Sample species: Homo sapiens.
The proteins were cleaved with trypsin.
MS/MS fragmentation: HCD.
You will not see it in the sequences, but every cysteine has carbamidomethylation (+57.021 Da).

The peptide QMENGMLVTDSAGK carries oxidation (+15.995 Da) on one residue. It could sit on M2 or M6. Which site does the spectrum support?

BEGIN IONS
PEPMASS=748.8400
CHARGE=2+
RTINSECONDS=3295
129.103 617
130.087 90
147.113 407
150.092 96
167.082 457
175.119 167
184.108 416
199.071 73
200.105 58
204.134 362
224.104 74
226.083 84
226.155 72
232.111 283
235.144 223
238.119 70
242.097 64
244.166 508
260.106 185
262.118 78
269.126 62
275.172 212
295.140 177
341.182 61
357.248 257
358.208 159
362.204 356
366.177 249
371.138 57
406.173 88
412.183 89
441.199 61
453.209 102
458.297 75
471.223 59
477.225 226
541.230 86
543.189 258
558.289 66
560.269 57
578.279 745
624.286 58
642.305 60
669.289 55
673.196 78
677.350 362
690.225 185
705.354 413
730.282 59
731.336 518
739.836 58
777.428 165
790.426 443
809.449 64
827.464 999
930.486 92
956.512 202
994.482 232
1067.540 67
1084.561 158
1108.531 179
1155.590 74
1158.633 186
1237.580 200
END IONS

The modification is placed on M6, which gives QMENGM(ox)LVTDSAGK. A fit to b2 at 260.106, y10 at 994.482 and y12 at 1237.580 is obtained with M6 and not with M2.

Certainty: very strong
Explained peaks: 147.113: y1; 204.134: y2; 275.172: y3; 362.204: y4; 477.225: y5; 578.279: y6; 677.350: y7; 790.426: y8; 994.482: y10; 1108.531: y11; 1237.580: y12; 260.106: b2; 129.103: y1-H2O; 130.087: y1-NH3; 560.269: y6-H2O; 930.486: y10-CH4SO; 242.097: b2-H2O; 371.138: b3-H2O; 543.189: b5-NH3; 690.225: b6-NH3; 232.111: a2; 739.836: p-H2O++